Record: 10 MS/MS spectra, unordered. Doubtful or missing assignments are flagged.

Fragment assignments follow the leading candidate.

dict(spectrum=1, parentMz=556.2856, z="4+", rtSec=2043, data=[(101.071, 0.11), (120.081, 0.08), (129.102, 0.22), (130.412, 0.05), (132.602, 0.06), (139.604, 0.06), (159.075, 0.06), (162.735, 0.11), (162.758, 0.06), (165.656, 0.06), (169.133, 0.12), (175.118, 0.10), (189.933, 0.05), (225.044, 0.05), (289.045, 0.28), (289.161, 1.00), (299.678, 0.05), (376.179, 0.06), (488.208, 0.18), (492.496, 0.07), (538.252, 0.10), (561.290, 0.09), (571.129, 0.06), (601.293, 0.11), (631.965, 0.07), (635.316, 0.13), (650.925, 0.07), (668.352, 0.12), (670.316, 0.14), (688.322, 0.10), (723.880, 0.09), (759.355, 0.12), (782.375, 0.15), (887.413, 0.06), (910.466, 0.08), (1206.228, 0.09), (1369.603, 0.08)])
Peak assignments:
175.12  y1 +R
538.25  y4 +AYE
635.32  y5 +P
782.38  y6 +F
910.47  y7 +K
668.35  y11++
488.21  b4
601.29  b5 +L
688.32  b6 +S
759.36  b7 +A
887.41  b8 +Q
561.29  y9-H2O++
723.88  y12-NH3++
670.32  b6-H2O
101.07  Imm-Q
120.08  Imm-F
Plausible peptides:
#1 SREDLSAQPVQTKFPAYER, 99%
Elemental formula: C97H152N28O32
Theoretical neutral mass: 2221.1127 Da
Share of listed intensity explained: 39%
Protein: Tight junction protein 1 (TJP1, Q07157)
Residues the ladder does not order: S1-D4, P9-T12, A16-E18

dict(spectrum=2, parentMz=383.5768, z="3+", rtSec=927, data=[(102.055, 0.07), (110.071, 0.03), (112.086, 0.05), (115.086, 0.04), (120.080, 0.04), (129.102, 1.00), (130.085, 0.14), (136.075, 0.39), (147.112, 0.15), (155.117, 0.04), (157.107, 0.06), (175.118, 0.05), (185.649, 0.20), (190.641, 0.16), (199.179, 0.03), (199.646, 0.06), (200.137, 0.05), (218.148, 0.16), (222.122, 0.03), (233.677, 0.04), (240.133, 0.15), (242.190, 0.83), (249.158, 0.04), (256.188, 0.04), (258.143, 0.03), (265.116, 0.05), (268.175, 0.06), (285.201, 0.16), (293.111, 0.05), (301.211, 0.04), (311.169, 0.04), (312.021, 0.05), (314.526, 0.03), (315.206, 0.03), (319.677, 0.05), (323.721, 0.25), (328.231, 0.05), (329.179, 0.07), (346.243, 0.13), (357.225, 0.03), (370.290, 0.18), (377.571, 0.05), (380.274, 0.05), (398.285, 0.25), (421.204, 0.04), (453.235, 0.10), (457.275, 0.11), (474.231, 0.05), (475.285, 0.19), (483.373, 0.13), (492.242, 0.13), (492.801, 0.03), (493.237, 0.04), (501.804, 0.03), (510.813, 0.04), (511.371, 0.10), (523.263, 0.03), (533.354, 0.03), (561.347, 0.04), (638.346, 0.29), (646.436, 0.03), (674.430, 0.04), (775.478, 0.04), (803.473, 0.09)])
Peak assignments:
147.11  y1 +K
218.15  y2 +A
346.24  y3 +K
475.29  y4 +E
638.35  y5 +Y
319.68  y5++
285.20  b2 +RK
398.29  b3 +L
199.65  b3++
511.37  b4 +I
256.19  b4++
674.43  b5 +Y
803.47  b6 +E
501.80  b8++ +KA
129.10  y1-H2O
130.09  y1-NH3
200.14  y2-H2O
328.23  y3-H2O
457.28  y4-H2O
268.18  b2-NH3
380.27  b3-H2O
190.64  b3-H2O++
492.80  b8-H2O++
370.29  a3
483.37  a4
646.44  a5
775.48  a6
377.57  p-H2O+++
240.13  EK-H2O internal
258.14  EK internal
265.12  YE-CO internal
293.11  YE internal
311.17  EKA-H2O internal
329.18  EKA internal
421.20  YEK internal
492.24  YEKA internal
102.06  Imm-E
112.09  Imm-R-NH3
136.08  Imm-Y
Plausible peptides:
#1 RKLIYEKAK, 99%
Elemental formula: C53H93N15O13
Theoretical neutral mass: 1147.7077 Da
Share of listed intensity explained: 69%
Protein: Large ribosomal subunit protein uL30 (RPL7, P18124)
Residues the ladder does not order: R1-K2

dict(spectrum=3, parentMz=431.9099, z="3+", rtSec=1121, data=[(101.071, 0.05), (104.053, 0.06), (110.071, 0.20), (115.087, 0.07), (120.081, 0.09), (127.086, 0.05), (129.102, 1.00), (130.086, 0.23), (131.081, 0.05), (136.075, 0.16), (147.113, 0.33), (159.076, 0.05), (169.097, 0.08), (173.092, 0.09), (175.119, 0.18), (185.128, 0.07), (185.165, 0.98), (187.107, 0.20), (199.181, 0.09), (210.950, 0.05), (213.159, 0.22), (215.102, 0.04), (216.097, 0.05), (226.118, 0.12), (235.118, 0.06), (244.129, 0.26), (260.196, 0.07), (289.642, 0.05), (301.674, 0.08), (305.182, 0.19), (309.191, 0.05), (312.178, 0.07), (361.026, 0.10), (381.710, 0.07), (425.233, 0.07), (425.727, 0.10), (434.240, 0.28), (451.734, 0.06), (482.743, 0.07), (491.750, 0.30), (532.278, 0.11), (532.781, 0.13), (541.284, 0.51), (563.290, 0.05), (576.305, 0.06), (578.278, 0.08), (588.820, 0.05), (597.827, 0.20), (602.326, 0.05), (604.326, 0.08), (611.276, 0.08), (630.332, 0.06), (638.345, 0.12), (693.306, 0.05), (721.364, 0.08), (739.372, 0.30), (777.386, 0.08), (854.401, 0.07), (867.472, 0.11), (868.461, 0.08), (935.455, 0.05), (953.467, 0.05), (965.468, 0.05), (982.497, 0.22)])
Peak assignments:
147.11  y1 +K
305.18  y3 +GT
576.31  y5 +RD
739.37  y6 +Y
867.47  y7 +K
434.24  y7++
982.50  y8 +D
491.75  y8++
541.28  y9++ +V
597.83  y10++ +I
213.16  b2 +VI
129.10  y1-H2O
130.09  y1-NH3
721.36  y6-H2O
425.23  y7-H2O++
425.73  y7-NH3++
965.47  y8-NH3
482.74  y8-H2O++
532.28  y9-H2O++
588.82  y10-H2O++
185.17  a2
131.08  GT-CO internal
159.08  GT internal
187.11  VD-CO internal
215.10  VD internal
244.13  DK internal
563.29  DKYR internal
136.08  Imm-Y
532.78  y9-H2O++ isotope
Plausible peptides:
#1 VIVDKYRDGTK, 99%
Elemental formula: C57H96N16O18
Theoretical neutral mass: 1292.7089 Da
Share of listed intensity explained: 70%
Protein: 2',3'-cyclic-nucleotide 3'-phosphodiesterase (CNP, P09543)
Residues the ladder does not order: R7-D8, G9-T10

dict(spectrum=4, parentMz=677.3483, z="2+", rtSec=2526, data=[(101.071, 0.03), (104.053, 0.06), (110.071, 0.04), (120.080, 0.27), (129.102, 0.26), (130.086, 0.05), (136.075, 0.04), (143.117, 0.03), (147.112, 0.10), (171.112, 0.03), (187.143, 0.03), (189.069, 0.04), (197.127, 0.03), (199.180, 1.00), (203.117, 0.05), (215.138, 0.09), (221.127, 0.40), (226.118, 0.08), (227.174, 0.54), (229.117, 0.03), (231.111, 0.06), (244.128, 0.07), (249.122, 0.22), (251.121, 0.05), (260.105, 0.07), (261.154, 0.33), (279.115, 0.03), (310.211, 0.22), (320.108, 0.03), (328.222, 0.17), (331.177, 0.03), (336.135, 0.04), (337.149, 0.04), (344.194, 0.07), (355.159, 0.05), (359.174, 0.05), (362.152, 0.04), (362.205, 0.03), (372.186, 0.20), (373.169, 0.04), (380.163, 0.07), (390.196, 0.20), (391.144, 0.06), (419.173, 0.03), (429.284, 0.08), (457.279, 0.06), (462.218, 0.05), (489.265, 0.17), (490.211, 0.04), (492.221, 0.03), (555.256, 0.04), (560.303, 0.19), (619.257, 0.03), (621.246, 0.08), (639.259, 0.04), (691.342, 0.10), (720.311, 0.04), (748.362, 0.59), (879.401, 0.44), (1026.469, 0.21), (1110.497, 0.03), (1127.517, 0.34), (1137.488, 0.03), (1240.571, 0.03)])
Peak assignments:
147.11  y1 +K
261.15  y2 +N
390.20  y3 +E
489.27  y4 +V
560.30  y5 +A
691.34  y6 +M
748.36  y7 +G
879.40  y8 +M
1026.47  y9 +F
1127.52  y10 +T
227.17  b2 +LL
328.22  b3 +T
129.10  y1-H2O
130.09  y1-NH3
244.13  y2-NH3
372.19  y3-H2O
373.17  y3-NH3
1110.50  y10-NH3
555.26  y10-H2O++
310.21  b3-H2O
457.28  b4-H2O
199.18  a2
143.12  AV-CO internal
171.11  AV internal
187.14  LT-CO internal
189.07  MG internal
197.13  LT-H2O internal
215.14  LT internal
221.13  TF-CO internal
229.12  VE internal
231.11  TF-H2O internal
249.12  TF internal
251.12  FM-CO internal
260.11  GMA internal
279.12  FM internal
320.11  MGM internal
336.14  FMG internal
344.19  LTF-H2O internal
359.17  GMAV internal
362.15  TFM-H2O internal
362.21  LTF internal
380.16  TFM internal
391.14  MGMA internal
104.05  Imm-M
120.08  Imm-F
Plausible peptides:
#1 LLTFMGMAVENK, 99%
Elemental formula: C60H100N14O17S2
Theoretical neutral mass: 1352.6832 Da
Share of listed intensity explained: 90%
Protein: Eukaryotic translation initiation factor 3 subunit M (EIF3M, Q7L2H7)
Residues the ladder does not order: none

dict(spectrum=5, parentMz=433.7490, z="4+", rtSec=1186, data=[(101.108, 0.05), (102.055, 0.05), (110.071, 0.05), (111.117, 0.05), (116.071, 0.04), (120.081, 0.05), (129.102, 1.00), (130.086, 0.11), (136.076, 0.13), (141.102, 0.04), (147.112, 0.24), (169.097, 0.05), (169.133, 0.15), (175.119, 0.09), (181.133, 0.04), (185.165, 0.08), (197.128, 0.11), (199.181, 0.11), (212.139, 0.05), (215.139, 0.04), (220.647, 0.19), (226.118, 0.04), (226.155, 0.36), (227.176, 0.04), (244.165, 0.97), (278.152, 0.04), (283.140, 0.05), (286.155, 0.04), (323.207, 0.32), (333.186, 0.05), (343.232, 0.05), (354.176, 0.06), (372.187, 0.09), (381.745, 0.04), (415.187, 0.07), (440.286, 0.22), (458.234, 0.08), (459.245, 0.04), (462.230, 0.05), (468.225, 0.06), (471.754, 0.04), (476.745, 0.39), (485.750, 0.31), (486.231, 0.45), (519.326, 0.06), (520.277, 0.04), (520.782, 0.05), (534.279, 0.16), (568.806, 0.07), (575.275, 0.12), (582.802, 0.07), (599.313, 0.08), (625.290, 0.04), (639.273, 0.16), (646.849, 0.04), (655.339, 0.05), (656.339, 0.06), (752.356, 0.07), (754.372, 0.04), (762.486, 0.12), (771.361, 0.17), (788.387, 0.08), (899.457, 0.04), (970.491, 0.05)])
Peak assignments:
147.11  y1 +K
244.17  y2 +P
343.23  y3 +V
440.29  y4 +P
220.65  y4++
762.49  y7 +PPK
381.75  y7++
415.19  b3 +ERE
486.23  b4 +A
599.31  b5 +L
656.34  b6 +G
771.36  b7 +D
899.46  b8 +K
970.49  b9 +A
485.75  b9++
534.28  b10++ +P
582.80  b11++ +P
646.85  b12++ +K
129.10  y1-H2O
130.09  y1-NH3
226.16  y2-H2O
468.23  b4-H2O
476.75  b9-H2O++
102.06  a1
458.23  a4
141.10  AP-CO internal
169.10  AP internal
169.13  PV-CO internal
197.13  PV internal
323.21  PPK internal
372.19  GDKA internal
519.33  PPKPV internal
101.11  Imm-K
Plausible peptides:
#1 EREALGDKAPPKPVPK, 99%
Elemental formula: C77H130N22O23
Theoretical neutral mass: 1730.9679 Da
Share of listed intensity explained: 77%
Protein: Ribosome production factor 1 (RPF1, Q9H9Y2)
Residues the ladder does not order: E1-E3

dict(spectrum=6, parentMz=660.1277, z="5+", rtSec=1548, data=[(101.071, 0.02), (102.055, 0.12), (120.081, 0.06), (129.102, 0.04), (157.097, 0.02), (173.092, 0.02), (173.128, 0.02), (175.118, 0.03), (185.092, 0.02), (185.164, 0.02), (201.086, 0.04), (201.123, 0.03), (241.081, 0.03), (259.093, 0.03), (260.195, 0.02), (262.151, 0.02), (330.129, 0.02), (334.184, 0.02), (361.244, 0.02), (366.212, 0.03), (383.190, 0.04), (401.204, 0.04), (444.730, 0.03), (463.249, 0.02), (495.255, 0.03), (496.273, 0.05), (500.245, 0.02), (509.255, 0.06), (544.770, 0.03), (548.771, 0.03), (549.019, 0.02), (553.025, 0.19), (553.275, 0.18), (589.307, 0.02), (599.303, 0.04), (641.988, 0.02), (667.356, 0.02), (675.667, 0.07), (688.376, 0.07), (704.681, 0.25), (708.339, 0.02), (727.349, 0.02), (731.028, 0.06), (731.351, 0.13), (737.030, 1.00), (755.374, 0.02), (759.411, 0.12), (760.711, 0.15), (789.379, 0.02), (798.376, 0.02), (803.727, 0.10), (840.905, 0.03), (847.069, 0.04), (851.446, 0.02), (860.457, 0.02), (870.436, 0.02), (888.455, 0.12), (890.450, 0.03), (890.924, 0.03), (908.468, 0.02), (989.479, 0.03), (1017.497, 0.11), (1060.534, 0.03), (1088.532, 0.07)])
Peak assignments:
175.12  y1 +R
463.25  y9++
599.30  y12++ +GSQ
840.91  y18++
641.99  y20+++ +SR
675.67  y21+++ +T
704.68  y22+++ +S
737.03  y23+++ +P
760.71  y24+++ +A
803.73  y25+++ +E
688.38  b6
759.41  b7 +A
888.46  b8 +E
444.73  b8++
1017.50  b9 +E
509.26  b9++
1088.53  b10 +A
544.77  b10++
989.48  b31+++
667.36  y6-NH3
334.18  y6-NH3++
851.45  y8-NH3
908.47  y9-NH3
262.15  b5-H2O++
870.44  b8-H2O
500.25  b9-H2O++
185.16  a2
860.46  a8
1060.53  a10
157.10  PS-CO internal
173.09  AE-CO internal
185.09  PS internal
201.09  AE internal
241.08  EE-H2O internal
259.09  EE internal
330.13  AEE internal
101.07  Imm-Q
102.06  Imm-E
120.08  Imm-F
Plausible peptides:
#1 VLRDGFAEEAPSTSRGPGGSQGSQGPSPQGARR, 90%
Elemental formula: C135H218N48O49
Theoretical neutral mass: 3295.6042 Da
Share of listed intensity explained: 72%
Protein: Non-structural maintenance of chromosomes element 3 homolog (NSMCE3, Q96MG7)
Residues the ladder does not order: V1-F6, S14-R15, G16-Q21, G22-Q24, G25-A31

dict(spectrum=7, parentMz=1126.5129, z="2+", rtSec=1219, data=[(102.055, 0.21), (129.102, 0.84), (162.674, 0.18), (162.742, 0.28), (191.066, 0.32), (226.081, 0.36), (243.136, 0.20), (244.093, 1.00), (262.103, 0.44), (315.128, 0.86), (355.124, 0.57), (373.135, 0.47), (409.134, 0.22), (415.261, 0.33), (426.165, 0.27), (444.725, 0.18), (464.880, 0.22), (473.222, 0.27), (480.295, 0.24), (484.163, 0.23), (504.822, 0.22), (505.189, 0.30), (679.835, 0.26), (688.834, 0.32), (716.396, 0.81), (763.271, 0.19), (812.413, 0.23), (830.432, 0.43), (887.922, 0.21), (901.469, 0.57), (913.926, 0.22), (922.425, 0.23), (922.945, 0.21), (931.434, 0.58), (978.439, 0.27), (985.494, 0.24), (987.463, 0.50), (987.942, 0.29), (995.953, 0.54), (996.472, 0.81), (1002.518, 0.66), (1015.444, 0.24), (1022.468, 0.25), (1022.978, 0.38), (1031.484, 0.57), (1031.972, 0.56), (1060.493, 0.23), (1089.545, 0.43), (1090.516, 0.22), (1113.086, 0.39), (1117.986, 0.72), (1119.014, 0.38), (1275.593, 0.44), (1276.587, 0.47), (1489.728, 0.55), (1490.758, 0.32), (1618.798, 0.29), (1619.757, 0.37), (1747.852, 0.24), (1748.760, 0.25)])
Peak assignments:
191.07  y2 +GD
262.10  y3 +A
505.19  y5 +NE
763.27  y7 +EE
415.26  b4
716.40  b7 +TAE
830.43  b8 +N
901.47  b9 +A
1002.52  b10 +T
1089.55  b11 +S
1275.59  b13 +GE
688.83  b14++ +T
1489.73  b15 +L
1618.80  b16 +E
1747.85  b17 +E
931.43  b18++ +N
995.95  b19++ +E
1031.48  b20++ +A
244.09  y3-H2O
373.14  y4-H2O
812.41  b8-H2O
985.49  b10-NH3
679.84  b14-H2O++
922.43  b18-H2O++
922.95  b18-NH3++
987.46  b19-NH3++
1022.47  b20-H2O++
1022.98  b20-NH3++
1117.99  p-NH3++
315.13  AEN internal
473.22  ETLE internal
102.06  Imm-E
1276.59  b13 isotope
Plausible peptides:
#1 KASKTAENATSGETLEENEAGD, 99%
Elemental formula: C89H146N26O42
Theoretical neutral mass: 2251.0088 Da
Share of listed intensity explained: 62%
Protein: Proliferation-associated protein 2G4 (PA2G4, Q9UQ80)
Residues the ladder does not order: K1-K4, T5-E7, G12-E13, G21-D22

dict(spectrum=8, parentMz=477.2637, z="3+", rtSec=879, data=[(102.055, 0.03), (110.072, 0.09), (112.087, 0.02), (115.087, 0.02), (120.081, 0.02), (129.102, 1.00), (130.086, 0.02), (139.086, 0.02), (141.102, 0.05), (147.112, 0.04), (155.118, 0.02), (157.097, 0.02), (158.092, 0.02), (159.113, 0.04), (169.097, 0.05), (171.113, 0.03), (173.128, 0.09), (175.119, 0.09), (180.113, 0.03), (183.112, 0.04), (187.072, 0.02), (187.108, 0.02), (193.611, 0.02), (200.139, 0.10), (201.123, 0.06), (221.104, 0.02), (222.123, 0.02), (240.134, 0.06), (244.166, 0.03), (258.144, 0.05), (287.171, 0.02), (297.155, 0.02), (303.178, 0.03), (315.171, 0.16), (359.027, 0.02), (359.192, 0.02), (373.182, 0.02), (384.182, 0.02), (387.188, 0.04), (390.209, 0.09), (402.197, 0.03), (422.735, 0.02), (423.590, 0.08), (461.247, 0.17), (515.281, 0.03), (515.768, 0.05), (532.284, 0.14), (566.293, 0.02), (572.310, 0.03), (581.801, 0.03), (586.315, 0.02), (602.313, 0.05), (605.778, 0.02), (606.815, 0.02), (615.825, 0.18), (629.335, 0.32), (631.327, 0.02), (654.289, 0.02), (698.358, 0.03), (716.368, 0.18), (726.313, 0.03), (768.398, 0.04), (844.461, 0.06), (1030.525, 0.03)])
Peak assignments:
175.12  y1 +R
303.18  y3 +GA
390.21  y4 +S
461.25  y5 +A
532.28  y6 +A
629.34  y7 +P
315.17  y7++
716.37  y8 +S
844.46  y9 +K
422.74  y9++
1030.53  y11 +GE
515.77  y11++
572.31  y12++ +L
615.83  y13++ +S
200.14  b2 +AK
287.17  b3 +S
586.32  b6 +LGE
158.09  y1-NH3
373.18  y4-NH3
222.12  y5-H2O++
698.36  y8-H2O
606.82  y13-H2O++
183.11  b2-NH3
141.10  PA-CO internal
169.10  PA internal
171.11  LG internal
173.13  SL-CO internal
187.07  GE internal
201.12  SL internal
240.13  PAA internal
258.14  EK internal
387.19  SLGE internal
402.20  GEKS internal
102.06  Imm-E
112.09  Imm-R-NH3
Plausible peptides:
#1 AKSLGEKSPAASGAR, 99%
Elemental formula: C59H104N20O21
Theoretical neutral mass: 1428.7685 Da
Share of listed intensity explained: 57%
Protein: Surfeit locus protein 6 (SURF6, O75683)
Residues the ladder does not order: A1-K2, G5-E6, G13-A14

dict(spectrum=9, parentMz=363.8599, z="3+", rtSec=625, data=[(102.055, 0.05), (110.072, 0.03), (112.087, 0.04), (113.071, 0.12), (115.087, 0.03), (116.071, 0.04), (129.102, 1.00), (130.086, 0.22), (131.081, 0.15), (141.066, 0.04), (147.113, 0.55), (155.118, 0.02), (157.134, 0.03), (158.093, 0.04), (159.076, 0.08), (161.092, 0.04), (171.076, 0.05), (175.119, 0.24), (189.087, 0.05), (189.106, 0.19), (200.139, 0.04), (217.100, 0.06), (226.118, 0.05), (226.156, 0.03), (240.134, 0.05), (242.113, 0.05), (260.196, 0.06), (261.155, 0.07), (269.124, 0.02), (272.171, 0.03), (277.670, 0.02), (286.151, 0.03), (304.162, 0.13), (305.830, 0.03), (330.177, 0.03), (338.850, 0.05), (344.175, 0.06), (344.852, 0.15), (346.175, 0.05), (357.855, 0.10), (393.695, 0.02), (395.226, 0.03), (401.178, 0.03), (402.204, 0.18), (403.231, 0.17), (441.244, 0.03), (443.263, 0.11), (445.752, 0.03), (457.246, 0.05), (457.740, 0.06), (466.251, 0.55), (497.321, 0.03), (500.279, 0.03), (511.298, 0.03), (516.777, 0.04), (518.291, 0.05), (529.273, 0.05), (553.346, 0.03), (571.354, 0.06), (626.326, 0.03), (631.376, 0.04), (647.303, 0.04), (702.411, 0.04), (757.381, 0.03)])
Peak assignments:
147.11  y1 +K
261.16  y2 +N
131.08  y2++
402.20  y8++
200.14  b2 +KA
129.10  y1-H2O
130.09  y1-NH3
393.70  y8-NH3++
357.86  p-H2O+++
Plausible peptides:
#1 KASASGQAQNK, 40%

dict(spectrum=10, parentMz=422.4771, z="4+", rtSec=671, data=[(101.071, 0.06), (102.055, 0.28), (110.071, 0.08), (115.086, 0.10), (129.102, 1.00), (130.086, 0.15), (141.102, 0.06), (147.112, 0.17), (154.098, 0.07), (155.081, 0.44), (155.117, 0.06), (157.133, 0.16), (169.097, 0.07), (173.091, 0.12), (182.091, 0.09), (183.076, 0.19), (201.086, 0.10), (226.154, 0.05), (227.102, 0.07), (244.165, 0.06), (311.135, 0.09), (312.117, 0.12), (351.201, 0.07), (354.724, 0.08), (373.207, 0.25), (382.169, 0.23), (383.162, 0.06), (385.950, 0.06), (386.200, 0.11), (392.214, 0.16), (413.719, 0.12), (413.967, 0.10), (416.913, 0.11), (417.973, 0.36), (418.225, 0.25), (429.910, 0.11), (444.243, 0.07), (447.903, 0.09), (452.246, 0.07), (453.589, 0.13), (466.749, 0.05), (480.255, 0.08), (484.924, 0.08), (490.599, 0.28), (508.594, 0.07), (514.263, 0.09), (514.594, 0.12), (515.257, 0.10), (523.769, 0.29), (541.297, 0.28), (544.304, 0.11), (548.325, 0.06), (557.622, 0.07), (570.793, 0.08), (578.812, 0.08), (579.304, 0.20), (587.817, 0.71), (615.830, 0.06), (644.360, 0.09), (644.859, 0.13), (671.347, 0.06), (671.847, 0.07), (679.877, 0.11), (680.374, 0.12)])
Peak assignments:
147.11  y1 +K
480.26  y7++
544.30  y8++ +K
587.82  y9++ +S
392.21  y9+++
644.36  y10++ +I
429.91  y10+++
679.88  y11++ +A
453.59  y11+++
514.26  b13+++
129.10  y1-H2O
130.09  y1-NH3
578.81  y9-H2O++
579.30  y9-NH3++
182.09  b2-H2O
183.08  b2-NH3
311.14  b3-H2O
312.12  b3-NH3
382.17  b4-H2O
383.16  b4-NH3
101.07  a1
417.97  p-H2O++++
418.23  p-NH3++++
102.06  Imm-E
514.59  b13+++ isotope
644.86  y10++ isotope
680.37  y11++ isotope
Plausible peptides:
#1 QAEAISKRQEERNK, 90%
Elemental formula: C68H119N25O25
Theoretical neutral mass: 1685.8809 Da
Share of listed intensity explained: 56%
Protein: KRR1 small subunit processome component homolog (KRR1, Q13601)
Residues the ladder does not order: Q1-E3, R8-N13

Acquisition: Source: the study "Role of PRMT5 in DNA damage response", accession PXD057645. The material is from Homo sapiens. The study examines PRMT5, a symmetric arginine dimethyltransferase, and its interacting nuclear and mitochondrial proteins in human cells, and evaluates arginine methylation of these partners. Enzyme: trypsin. For these measurements the instrument was Orbitrap Exploris 240 and fragmentation was done by HCD.